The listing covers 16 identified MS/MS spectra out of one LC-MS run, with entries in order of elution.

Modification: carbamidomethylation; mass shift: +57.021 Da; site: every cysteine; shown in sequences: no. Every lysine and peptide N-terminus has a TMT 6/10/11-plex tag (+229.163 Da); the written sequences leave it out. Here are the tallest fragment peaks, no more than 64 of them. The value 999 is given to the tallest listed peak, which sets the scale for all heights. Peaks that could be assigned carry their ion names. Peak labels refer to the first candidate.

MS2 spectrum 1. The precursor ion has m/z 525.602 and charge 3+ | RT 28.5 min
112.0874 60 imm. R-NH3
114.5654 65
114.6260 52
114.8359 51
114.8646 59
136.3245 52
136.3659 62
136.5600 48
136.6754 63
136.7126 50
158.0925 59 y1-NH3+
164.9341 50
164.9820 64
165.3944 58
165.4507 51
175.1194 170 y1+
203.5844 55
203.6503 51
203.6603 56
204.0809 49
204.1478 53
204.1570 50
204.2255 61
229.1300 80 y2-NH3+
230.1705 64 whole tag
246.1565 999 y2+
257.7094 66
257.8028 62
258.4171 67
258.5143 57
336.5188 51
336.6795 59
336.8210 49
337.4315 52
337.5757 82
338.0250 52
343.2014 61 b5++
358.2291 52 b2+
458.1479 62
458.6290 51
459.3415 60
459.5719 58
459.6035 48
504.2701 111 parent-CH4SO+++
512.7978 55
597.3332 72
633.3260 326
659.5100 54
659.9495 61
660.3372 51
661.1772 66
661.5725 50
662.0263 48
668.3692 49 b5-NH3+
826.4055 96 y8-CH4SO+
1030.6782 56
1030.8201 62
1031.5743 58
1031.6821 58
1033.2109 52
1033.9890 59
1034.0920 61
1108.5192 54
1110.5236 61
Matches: {"GAGNRPGM[Oxidation]EVDAR": "90%"}
Modifications: oxidation on M8; Formula: C60[13C]4H108N21[15N]O22S

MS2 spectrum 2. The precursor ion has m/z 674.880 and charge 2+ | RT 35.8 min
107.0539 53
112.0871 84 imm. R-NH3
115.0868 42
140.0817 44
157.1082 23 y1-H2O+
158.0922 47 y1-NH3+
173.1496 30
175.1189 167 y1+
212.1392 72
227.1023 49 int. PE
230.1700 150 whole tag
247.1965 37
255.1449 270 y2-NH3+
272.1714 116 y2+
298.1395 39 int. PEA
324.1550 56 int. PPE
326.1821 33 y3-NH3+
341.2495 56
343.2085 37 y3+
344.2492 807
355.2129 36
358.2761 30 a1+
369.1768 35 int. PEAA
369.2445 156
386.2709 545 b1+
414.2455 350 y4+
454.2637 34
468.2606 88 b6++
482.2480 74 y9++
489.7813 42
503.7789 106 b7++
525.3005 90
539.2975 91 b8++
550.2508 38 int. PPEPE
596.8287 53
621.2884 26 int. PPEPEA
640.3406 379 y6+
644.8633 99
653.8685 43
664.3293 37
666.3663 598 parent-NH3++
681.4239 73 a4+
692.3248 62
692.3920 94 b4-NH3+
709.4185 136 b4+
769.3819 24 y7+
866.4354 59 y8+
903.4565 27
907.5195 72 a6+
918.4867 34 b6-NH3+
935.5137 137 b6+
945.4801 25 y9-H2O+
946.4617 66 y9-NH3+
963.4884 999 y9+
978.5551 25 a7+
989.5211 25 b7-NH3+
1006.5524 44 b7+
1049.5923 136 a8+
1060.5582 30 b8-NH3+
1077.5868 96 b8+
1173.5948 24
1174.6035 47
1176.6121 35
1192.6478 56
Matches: {"RPPEPEAAPR": "99%"}
Modifications: only the fixed ones; Formula: C56[13C]4H98N17[15N]O17

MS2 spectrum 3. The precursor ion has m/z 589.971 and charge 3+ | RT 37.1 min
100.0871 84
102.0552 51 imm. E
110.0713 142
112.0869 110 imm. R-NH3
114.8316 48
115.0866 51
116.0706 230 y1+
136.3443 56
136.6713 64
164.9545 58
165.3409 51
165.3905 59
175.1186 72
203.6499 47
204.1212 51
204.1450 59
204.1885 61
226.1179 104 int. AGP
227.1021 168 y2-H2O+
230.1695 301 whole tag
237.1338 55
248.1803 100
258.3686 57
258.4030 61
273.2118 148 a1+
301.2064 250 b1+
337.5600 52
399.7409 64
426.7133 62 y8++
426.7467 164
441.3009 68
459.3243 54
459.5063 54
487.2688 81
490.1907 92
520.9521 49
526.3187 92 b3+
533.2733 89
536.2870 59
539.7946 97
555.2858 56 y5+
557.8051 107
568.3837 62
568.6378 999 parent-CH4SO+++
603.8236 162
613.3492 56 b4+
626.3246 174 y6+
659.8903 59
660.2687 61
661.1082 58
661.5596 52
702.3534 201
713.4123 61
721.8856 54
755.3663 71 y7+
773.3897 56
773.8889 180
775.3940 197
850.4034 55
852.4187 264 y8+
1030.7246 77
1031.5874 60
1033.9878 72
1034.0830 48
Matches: {"APQSM[Oxidation]RPEAGPREP": "99%"}
Modifications: oxidation on M5; Formula: C71[13C]4H123N22[15N]O24S

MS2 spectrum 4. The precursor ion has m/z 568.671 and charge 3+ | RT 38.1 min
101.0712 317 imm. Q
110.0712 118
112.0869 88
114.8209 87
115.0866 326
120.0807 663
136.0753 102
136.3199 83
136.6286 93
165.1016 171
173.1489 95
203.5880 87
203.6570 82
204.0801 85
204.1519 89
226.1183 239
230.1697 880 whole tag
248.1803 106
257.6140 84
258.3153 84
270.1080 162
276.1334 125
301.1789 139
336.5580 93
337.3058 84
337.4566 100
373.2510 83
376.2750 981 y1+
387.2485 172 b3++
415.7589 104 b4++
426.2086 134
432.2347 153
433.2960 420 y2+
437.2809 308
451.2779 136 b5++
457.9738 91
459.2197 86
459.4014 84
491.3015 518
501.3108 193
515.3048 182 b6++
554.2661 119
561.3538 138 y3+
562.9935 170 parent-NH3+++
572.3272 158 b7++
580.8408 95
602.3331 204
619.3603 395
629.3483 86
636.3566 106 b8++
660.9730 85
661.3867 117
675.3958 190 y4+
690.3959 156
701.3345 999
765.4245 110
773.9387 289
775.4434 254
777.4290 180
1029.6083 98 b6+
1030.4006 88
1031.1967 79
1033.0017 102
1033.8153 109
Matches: {"KGEGAQNQGK": "99%"}
Modifications: only the fixed ones; Formula: C64[13C]12H129N18[15N]3O22

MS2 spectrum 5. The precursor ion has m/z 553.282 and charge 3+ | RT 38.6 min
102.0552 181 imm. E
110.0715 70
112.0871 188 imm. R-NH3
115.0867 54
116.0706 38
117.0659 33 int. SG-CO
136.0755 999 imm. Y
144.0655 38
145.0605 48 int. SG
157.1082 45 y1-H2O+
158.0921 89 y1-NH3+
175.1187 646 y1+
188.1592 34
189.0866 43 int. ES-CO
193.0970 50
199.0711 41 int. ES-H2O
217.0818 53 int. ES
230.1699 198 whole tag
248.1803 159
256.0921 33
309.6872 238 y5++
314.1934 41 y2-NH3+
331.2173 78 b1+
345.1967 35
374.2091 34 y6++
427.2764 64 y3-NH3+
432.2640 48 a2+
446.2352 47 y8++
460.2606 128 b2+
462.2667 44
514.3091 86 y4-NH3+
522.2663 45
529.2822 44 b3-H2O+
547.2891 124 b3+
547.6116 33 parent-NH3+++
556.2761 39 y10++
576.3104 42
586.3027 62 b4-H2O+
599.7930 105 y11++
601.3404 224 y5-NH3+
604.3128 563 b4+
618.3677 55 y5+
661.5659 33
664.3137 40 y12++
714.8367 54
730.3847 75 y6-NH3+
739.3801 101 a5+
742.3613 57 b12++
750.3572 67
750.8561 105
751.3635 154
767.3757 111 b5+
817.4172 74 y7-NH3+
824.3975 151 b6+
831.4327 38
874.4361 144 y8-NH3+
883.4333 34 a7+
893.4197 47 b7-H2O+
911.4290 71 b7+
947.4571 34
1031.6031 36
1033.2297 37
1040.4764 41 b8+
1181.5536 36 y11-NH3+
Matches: {"TESGYGSESSLRR": "99%"}
Modifications: only the fixed ones; Formula: C65[13C]4H113N20[15N]O26

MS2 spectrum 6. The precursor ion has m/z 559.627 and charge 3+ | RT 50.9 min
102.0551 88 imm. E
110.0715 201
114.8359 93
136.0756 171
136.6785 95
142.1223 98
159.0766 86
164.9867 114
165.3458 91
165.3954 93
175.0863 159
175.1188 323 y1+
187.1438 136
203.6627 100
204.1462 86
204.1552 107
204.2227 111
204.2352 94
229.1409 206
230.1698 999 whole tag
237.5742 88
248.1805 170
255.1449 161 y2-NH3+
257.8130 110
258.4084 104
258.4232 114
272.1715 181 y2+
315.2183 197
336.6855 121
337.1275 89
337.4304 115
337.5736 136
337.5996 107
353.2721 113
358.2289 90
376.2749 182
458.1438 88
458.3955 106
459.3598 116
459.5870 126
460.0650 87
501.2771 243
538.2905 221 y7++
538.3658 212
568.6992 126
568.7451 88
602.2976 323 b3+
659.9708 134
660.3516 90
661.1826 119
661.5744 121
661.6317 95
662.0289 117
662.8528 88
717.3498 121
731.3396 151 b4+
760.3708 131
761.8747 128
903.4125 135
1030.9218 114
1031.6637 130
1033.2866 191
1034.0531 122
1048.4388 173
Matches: {"NEEEGEKMPR": "90%"}
Modifications: only the fixed ones; Formula: C64[13C]8H119N17[15N]2O24S

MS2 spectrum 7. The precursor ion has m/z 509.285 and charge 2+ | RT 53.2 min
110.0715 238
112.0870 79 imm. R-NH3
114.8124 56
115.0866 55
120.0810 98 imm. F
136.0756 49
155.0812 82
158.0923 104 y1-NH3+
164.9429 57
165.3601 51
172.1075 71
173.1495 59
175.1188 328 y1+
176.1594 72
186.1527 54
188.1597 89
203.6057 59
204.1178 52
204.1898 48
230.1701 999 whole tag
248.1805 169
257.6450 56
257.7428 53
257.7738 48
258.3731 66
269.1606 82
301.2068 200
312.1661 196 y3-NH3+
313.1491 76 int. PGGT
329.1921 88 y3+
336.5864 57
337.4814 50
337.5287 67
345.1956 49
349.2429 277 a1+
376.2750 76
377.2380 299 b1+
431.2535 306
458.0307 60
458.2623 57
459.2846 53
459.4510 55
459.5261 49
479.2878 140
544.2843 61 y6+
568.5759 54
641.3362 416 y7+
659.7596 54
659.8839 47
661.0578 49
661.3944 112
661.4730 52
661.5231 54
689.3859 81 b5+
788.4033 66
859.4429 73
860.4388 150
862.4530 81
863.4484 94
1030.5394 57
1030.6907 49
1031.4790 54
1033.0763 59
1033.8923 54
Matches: {"FPGGTPGR": "95%"}
Modifications: only the fixed ones; Formula: C43[13C]4H73N12[15N]O12

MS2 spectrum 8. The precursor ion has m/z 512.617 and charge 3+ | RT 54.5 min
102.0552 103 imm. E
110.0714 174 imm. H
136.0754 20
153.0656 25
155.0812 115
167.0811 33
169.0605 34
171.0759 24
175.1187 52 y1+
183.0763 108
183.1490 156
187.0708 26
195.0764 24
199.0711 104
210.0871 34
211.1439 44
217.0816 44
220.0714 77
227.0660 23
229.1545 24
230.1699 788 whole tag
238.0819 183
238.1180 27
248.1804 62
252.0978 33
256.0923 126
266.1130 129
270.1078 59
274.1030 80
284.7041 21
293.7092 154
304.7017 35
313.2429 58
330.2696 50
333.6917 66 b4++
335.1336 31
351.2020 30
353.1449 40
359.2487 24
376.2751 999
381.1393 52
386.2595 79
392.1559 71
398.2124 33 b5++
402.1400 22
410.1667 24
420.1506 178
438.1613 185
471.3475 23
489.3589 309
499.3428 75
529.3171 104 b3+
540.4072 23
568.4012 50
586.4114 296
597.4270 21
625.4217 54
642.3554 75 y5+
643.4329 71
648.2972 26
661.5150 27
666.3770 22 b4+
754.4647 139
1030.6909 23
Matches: {"VAEHEVPLQER": "90%"}
Modifications: only the fixed ones; Formula: C64[13C]4H111N18[15N]O21

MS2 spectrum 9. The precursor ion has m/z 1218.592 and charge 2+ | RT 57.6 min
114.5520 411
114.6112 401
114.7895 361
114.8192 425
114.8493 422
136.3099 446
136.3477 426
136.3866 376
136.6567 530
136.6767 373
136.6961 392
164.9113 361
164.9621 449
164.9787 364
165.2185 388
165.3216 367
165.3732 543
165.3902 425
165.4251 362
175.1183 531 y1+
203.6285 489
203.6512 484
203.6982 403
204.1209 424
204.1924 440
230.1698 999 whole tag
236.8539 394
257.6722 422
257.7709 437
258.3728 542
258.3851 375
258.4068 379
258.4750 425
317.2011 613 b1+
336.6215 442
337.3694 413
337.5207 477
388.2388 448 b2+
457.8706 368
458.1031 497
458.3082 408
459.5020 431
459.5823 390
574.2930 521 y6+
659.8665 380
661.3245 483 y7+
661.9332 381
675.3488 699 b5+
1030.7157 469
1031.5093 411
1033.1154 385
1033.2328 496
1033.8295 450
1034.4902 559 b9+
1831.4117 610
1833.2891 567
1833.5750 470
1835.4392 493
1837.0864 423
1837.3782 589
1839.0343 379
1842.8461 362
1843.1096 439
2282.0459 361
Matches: {"SAGTETGSNINANSELSPSAGSR": "90%"}
Modifications: only the fixed ones; Formula: C94[13C]4H163N30[15N]O41

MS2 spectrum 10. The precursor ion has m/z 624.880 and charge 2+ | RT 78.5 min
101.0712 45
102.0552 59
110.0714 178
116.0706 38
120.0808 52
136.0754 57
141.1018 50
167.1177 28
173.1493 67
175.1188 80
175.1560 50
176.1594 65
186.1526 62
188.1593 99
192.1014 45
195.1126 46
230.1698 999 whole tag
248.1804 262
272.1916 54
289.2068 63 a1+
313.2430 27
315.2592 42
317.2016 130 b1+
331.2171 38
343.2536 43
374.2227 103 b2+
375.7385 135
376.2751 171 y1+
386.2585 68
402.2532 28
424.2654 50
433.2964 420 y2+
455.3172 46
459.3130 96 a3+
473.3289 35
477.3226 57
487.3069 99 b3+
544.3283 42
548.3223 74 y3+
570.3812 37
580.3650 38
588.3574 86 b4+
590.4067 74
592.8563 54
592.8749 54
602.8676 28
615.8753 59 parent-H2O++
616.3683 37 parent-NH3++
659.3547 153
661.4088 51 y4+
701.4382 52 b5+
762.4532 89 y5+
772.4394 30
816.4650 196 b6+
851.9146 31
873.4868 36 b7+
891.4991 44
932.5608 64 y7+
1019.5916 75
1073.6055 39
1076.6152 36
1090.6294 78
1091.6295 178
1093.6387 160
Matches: {"SGITLDGK": "99%"}
Modifications: only the fixed ones; Formula: C49[13C]8H99N11[15N]2O17

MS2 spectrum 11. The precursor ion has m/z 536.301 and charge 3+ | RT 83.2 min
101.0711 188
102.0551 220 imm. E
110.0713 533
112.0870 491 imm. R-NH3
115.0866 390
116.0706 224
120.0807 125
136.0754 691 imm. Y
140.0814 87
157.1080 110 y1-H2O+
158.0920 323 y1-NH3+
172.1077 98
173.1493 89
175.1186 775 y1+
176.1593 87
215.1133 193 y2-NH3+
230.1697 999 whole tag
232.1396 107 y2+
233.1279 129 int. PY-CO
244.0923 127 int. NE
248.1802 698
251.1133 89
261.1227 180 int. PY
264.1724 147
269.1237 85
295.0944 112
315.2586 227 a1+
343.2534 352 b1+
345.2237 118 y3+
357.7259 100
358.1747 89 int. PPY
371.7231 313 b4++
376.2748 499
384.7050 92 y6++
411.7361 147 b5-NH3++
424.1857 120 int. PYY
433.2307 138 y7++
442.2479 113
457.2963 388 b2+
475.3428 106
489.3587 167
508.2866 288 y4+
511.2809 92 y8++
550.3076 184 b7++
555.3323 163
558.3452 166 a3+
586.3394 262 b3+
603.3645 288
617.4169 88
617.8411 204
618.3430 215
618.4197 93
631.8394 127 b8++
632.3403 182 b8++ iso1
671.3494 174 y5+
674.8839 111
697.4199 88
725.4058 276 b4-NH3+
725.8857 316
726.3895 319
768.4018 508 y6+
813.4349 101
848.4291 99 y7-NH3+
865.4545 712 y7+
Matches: {"INERPPYYLGR": "99%"}
Modifications: only the fixed ones; Formula: C71[13C]4H116N19[15N]O19

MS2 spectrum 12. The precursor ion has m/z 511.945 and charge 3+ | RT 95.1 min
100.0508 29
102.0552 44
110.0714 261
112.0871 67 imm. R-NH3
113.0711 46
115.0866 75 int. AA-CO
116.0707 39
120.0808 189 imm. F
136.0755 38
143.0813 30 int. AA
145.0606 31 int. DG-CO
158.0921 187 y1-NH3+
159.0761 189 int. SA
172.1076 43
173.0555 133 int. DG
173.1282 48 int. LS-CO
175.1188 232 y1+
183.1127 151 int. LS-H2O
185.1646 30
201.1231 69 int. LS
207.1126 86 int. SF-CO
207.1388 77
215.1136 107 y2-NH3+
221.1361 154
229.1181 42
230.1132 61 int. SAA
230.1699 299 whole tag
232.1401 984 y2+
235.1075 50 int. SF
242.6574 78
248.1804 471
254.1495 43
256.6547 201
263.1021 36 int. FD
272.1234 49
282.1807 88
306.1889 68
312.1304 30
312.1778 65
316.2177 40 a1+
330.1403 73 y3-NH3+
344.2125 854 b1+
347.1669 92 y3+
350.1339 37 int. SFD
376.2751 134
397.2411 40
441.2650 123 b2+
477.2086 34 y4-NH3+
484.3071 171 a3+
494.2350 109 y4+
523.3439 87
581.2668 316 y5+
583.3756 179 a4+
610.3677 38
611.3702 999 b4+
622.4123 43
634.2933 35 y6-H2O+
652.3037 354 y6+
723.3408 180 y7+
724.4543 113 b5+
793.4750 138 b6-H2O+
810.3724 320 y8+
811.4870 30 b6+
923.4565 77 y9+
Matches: {"NPAVLSAASFDGR": "99%"}
Modifications: only the fixed ones; Formula: C64[13C]4H109N18[15N]O21

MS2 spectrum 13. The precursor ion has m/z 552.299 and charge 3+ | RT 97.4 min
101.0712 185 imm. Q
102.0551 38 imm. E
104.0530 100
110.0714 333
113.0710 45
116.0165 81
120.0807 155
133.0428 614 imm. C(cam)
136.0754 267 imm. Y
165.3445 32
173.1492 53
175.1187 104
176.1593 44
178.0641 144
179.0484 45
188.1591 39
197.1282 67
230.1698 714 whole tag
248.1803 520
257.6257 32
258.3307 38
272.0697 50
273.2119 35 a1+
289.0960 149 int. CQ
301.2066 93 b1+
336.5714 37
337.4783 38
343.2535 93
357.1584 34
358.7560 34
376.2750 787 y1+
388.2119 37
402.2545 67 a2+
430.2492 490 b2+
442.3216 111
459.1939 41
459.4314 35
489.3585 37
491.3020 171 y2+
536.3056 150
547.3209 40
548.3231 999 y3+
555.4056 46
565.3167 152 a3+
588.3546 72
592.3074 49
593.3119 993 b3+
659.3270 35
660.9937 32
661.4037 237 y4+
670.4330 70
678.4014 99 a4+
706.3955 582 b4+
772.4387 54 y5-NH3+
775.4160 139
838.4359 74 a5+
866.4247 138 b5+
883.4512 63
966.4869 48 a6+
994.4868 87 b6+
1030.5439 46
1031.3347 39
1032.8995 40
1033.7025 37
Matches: {"AEYLCQIGDK": "99%"}
Modifications: only the fixed ones; Formula: C67[13C]8H121N15[15N]2O22S

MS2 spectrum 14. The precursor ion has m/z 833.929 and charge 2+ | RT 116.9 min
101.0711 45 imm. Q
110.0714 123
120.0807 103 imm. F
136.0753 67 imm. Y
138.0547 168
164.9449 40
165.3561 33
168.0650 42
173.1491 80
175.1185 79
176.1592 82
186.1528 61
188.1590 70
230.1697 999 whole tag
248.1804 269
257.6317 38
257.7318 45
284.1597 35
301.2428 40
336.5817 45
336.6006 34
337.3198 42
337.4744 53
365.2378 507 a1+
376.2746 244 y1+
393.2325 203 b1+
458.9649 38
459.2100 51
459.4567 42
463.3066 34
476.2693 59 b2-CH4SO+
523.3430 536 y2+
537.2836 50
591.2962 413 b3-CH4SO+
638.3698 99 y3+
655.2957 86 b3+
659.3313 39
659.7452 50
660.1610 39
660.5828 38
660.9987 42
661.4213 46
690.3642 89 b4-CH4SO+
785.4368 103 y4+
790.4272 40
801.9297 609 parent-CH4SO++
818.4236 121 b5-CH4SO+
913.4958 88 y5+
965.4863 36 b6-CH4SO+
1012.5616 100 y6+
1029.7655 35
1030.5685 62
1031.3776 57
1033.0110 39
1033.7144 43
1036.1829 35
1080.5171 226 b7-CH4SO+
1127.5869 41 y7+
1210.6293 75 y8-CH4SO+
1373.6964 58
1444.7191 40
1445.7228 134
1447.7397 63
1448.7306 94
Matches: {"YM[Oxidation]DVQFDFK": "90%", "YM[Oxidation]DINFDFK": "5%"}
Modifications: oxidation on M2; Formula: C72[13C]8H117N13[15N]2O21S

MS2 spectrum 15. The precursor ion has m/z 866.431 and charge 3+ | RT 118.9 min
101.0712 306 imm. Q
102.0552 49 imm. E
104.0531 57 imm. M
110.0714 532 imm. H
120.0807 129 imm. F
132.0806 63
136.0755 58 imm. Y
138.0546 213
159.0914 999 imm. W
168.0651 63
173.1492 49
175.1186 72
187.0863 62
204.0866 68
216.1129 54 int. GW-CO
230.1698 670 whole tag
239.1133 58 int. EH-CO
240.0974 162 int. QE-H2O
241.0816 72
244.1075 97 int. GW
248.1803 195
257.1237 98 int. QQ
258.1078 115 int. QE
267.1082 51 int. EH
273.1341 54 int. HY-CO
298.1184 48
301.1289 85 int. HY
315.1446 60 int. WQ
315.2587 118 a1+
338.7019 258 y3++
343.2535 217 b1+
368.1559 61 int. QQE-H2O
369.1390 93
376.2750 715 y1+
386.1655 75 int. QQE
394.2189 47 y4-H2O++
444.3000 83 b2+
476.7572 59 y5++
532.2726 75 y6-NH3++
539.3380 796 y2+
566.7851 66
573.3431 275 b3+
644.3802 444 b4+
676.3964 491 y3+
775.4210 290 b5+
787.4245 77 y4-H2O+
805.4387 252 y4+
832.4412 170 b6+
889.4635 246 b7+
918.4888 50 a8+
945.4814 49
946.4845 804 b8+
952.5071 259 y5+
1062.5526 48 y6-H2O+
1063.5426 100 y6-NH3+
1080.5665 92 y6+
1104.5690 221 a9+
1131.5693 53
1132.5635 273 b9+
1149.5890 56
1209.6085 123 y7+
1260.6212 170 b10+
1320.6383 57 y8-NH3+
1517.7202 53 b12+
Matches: {"LTEAMGGGWQQEQFEHYK": "99%"}
Modifications: only the fixed ones; Formula: C111[13C]8H175N27[15N]2O34S

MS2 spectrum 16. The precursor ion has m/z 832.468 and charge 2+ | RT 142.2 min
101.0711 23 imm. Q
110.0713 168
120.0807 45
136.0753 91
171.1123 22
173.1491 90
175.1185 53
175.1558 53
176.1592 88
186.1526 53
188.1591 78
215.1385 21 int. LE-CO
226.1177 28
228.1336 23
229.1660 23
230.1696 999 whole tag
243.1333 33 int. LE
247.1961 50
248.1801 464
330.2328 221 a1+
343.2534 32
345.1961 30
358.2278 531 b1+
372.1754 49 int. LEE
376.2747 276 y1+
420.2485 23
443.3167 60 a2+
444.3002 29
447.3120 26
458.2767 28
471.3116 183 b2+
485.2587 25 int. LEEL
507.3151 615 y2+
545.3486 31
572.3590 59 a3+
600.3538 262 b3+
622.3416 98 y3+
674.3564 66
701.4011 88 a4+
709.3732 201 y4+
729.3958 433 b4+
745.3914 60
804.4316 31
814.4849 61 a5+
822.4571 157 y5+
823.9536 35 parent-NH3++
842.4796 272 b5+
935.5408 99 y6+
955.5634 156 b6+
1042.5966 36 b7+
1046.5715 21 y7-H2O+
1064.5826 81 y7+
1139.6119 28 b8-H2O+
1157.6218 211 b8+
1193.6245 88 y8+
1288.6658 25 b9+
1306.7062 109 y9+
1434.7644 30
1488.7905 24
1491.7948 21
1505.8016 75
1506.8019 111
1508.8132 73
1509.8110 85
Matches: {"QLEELLSDMK": "99%"}
Modifications: only the fixed ones; Formula: C67[13C]8H128N14[15N]2O23S

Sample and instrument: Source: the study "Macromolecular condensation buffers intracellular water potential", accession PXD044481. Sample source (organism): Mus musculus. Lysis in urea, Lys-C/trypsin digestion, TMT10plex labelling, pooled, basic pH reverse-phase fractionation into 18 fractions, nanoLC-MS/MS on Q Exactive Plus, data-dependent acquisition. The sample: material: primary lung fibroblasts; tmt channels: control, hypoosmotic, hyperosmotic, low temperature, high temperature (duplicates) mixed in one run. The peptides come from proteins digested with trypsin. Ions fragmented via HCD.